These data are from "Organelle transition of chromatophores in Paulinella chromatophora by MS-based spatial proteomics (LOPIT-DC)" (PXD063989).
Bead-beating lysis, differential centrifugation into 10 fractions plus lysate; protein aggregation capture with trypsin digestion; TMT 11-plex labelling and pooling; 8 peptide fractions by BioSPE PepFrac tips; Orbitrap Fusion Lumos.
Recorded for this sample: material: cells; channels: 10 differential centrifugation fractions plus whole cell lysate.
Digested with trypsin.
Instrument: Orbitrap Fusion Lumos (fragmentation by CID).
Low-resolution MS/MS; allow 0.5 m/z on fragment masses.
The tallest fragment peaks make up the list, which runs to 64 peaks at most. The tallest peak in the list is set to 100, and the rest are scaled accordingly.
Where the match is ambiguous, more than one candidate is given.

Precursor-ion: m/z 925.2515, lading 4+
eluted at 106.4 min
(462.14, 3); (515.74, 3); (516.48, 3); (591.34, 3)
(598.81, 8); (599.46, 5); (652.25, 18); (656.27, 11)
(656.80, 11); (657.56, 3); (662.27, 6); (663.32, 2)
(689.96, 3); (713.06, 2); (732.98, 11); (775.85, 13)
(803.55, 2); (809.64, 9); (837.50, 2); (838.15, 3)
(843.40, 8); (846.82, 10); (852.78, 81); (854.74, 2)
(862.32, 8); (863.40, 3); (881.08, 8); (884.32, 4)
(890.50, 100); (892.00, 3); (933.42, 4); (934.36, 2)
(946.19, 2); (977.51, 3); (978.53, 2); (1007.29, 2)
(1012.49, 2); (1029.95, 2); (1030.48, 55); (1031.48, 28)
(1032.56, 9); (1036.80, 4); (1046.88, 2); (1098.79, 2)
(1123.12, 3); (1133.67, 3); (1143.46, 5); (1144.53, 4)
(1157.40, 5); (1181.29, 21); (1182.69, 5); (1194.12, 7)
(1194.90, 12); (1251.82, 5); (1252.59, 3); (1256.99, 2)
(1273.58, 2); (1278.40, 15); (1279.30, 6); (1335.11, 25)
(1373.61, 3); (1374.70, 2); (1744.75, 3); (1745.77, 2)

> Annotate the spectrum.
y4 (462.14), y10²⁺ (515.74), y5 (591.34), b6²⁺ (598.81), b7²⁺ (656.27), y6 (662.27), y6 iso1 (663.32), b13³⁺ (732.98), b14³⁺ (775.85), b15³⁺ (809.64), b16-H2O³⁺ or b16-NH3³⁺ (846.82), b16³⁺ (852.78), y8 (862.32), y8 iso1 (863.40), b17³⁺ (890.50), y9 (933.42), y9 iso1 (934.36), b11²⁺ (977.51), y10 (1030.48), y10 iso1 (1031.48), y11 (1143.46), y11 iso1 (1144.53), y20²⁺ (1194.12), y21²⁺ (1251.82), b16²⁺ (1278.40), b17²⁺ (1335.11), y13 (1373.61), y13 iso1 (1374.70), y16 (1744.75), y16 iso1 (1745.77)

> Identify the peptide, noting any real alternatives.
(+229.16)-AFIYK(+229.16)DDLGK(+229.16)DIEETEIPASLAEEASR
Reliability: very strong

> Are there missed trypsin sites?
2, on the C-terminal side of K5 and K10.